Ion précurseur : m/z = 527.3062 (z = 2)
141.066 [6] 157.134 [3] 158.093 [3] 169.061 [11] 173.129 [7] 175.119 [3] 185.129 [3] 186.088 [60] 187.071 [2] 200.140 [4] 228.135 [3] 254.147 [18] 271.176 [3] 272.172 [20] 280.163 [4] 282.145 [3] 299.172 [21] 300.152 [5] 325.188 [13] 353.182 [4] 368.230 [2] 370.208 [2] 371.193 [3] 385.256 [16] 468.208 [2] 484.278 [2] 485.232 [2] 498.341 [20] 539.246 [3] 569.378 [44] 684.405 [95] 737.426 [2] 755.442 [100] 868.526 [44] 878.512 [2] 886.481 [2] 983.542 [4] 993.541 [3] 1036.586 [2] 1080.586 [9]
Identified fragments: int LA-28 (157.134), a2 (158.093), b2-17 (169.061), y1 (175.119), int LA (185.129), b2 (186.088), int AD (187.071), int NL-28 (200.140), int NL (228.135), a3 (271.176), y2 (272.172), b3-17 (282.145), b3 (299.172), b4-17 (353.182), y3-17 (368.230), b4 (370.208), int LADA (371.193), y3 (385.256), b5-17 (468.208), b5 (485.232), y4 (498.341), b6-17 (539.246), y5 (569.378), y6 (684.405), y7-18 (737.426), y7 (755.442), y8 (868.526)
Match: ANLADALLPR
Confidence in the match: 99%
Modifications: none
Formula: C46H80N14O14
Calculated mass: 1052.5978 Da
Precursor mass error: +0.0 ppm
Intensity explained: 86%
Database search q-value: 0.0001
Order not fixed by the main ion series: A1-N2

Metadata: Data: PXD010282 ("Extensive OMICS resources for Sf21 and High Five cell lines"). Species in the dataset: Spodoptera frugiperda and Trichoplusia ni. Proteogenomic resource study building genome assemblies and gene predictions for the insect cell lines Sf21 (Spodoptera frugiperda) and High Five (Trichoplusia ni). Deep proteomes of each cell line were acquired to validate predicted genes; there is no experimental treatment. Experimental condition: strain: High Five; material: cells; extract: tryptic peptides, high pH reversed-phase prefractionated; method: MaxQuant Andromeda peak list, HCD FTMS. Digestion enzyme: trypsin. Multiply charged fragments may be listed at their singly charged m/z, since the data were charge-deconvoluted.